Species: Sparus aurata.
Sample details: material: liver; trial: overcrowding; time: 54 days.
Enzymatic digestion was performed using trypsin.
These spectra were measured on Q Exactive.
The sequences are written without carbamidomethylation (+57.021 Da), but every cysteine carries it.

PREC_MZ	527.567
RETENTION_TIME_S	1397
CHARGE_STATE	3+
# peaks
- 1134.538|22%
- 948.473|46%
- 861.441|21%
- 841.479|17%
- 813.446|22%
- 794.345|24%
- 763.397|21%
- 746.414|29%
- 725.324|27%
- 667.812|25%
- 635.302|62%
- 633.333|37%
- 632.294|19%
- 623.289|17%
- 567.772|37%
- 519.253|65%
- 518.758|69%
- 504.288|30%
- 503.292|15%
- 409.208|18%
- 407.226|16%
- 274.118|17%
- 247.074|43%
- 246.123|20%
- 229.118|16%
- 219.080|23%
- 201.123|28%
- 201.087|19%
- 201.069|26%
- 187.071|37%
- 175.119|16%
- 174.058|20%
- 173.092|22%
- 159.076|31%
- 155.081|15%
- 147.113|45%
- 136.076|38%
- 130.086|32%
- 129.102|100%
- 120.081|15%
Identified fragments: y1 147.113 | y4 504.288 | y5 633.333 | y6 746.414 | y7 861.441 | y8 948.473 | y10 1134.538 | y10(2+) 567.772 | y11(2+) 632.294 | y12(2+) 667.812 | y13(2+) 725.324 | b2 247.074 | y1-H2O 129.102 | y1-NH3 130.086 | y11-H2O(2+) 623.289 | a2 219.080
Plausible peptides:
1) MDAEGESDLENSRK (0.99)
Formula: C61H101N19O28S
Calculated monoisotopic mass: 1579.6784 Da
Bond coverage: 10 of 13
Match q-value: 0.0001
Source protein: Talin 1 (TLN1, A0A671YKR0)
Position in protein: 849-862
Protein's organism: Sparus aurata
Measured neutral mass: 1579.679 Da